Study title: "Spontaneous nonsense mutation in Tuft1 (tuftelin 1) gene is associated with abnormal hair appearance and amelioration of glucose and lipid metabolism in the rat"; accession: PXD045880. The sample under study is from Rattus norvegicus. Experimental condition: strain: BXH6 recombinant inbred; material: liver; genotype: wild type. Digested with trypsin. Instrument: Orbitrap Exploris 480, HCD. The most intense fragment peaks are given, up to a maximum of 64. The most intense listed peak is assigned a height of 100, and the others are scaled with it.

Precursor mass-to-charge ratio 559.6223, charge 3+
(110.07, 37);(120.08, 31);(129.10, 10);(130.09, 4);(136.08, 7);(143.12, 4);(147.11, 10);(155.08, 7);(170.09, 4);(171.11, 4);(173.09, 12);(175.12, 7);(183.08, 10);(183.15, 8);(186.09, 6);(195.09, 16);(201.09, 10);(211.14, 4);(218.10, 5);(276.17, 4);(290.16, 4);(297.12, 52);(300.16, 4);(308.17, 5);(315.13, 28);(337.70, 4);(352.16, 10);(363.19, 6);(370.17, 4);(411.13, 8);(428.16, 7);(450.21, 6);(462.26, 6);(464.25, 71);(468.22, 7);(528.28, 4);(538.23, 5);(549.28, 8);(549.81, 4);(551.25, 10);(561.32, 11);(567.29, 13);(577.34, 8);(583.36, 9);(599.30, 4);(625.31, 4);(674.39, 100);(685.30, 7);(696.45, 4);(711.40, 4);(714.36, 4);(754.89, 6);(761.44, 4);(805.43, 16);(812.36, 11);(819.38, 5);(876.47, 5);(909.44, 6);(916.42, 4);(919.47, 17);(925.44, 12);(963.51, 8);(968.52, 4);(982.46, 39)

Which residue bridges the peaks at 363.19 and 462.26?
The residue matching the gap of 99.07 is valine (V), residue mass 99.07.

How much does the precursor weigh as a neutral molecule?
In daltons, 1675.845, from (m/z − 1.00728) × 3.

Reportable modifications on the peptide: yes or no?
No modification to report.

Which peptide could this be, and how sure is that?
HASATVFSDTVVVSEK
Assignment confidence: 99%

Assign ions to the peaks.
y1: 147.11
y3: 363.19
y4: 462.26
y5: 561.32
y7: 761.44
y8: 876.47
y9: 963.51
b5: 468.22
b6: 567.29
b7: 714.36
b9: 916.42
y1-H2O: 129.10
y1-NH3: 130.09
y3-H2O 2+: 173.09
b5-H2O: 450.21
b6-H2O: 549.28
b12-H2O 2+: 599.30
immonium H: 110.07
immonium F: 120.08
Apparently also in the isolation window: HGINC(mmts)FINR [z=2] - y1 175.12, b2 195.09, b3 308.17, y6 812.36, y7 925.44, y8 982.46